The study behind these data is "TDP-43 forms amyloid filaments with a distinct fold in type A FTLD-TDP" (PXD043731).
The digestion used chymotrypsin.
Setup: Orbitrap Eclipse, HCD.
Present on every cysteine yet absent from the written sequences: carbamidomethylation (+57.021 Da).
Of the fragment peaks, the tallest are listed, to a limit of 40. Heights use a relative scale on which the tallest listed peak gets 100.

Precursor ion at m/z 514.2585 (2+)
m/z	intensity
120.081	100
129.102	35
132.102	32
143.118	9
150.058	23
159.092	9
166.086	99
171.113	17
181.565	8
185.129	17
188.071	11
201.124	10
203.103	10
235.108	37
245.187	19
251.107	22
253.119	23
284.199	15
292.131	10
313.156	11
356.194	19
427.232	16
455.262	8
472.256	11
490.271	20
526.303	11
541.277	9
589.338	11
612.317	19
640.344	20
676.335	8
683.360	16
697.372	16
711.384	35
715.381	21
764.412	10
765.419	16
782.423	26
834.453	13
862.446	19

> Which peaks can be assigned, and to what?
166.086 (y1 +F) | 253.119 (y2 +S) | 765.419 (y7) | 490.271 (b4) | 589.338 (b5 +V) | 862.446 (b8 +EGS) | 292.131 (y3-H2O) | 472.256 (b4-H2O) | 235.108 (a2) | 120.081 (imm. F)

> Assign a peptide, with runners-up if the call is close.
  DFKVVEGSF	99%